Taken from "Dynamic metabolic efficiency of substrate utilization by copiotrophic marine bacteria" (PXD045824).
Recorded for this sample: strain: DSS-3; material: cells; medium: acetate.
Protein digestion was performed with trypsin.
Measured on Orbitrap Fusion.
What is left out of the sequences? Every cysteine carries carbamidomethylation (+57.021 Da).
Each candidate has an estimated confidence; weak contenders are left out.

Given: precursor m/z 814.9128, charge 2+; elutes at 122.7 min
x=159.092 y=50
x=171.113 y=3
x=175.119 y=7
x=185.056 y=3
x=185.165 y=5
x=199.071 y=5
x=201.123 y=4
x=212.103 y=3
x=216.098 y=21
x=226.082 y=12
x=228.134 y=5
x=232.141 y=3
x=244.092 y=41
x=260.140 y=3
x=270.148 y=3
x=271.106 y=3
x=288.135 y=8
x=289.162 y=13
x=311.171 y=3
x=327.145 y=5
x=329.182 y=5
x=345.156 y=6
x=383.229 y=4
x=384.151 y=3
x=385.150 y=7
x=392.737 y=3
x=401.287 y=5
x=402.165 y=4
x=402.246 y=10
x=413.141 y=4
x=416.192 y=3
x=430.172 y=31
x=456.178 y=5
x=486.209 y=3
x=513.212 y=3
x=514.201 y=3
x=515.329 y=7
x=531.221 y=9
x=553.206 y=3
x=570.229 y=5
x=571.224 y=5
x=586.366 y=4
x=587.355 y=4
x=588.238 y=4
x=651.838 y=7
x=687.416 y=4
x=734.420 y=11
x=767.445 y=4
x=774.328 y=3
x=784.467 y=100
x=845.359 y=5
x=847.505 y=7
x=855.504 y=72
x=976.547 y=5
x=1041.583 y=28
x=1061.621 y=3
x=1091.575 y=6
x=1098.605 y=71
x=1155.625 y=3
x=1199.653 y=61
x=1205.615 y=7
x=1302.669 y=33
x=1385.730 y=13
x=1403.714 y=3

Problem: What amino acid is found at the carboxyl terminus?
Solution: Arginine, symbol R.

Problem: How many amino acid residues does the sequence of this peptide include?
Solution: Number of residues: 15.

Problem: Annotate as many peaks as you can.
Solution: 784.467 (y8), 855.504 (y9), 1098.605 (y11), 1199.653 (y12), 159.092 (immonium W), 244.092 (b2), 430.172 (b3), 1041.583 (y10), 216.098 (a2), 1385.730 (y13), 289.162 (y3), 226.082 (b2-H2O), 402.246 (y4), 531.221 (b4), 288.135 (int(WT)), 175.119 (y1), 515.329 (y5), 345.156 (int(WTG)), 228.134 (int(LGG)), 570.229 (b5-H2O), 327.145 (int(WTG-H2O)), 845.359 (b7), 586.366 (y6), 588.238 (b5), 767.445 (y8-NH3), 383.229 (int(PTAL)), 413.141 (b3-NH3), 687.416 (y7), 416.192 (int(TGWA)), 513.212 (b4-H2O), 260.140 (int(WT-CO)), 392.737 (y8^2), 171.113 (int(LG)), 774.328 (b6), 232.141 (y2)

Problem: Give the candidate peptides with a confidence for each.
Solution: NEWTGWAPTALLGGR
ID confidence: 99%

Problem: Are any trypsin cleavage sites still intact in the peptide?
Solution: No missed cleavages.

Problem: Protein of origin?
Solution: D-isomer specific 2-hydroxyacid dehydrogenase family protein (SPO0632, Q5LVR8, Ruegeria pomeroyi), residues 133 to 147.

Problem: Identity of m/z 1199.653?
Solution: The peak at m/z 1199.653 is the ion y12, which here means the last 12 residues (TGWAPTALLGGR), charge 1+.

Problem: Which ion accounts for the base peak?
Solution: The peak at m/z 784.467 comes from y8, that is, the last 8 residues (PTALLGGR), charge 1+.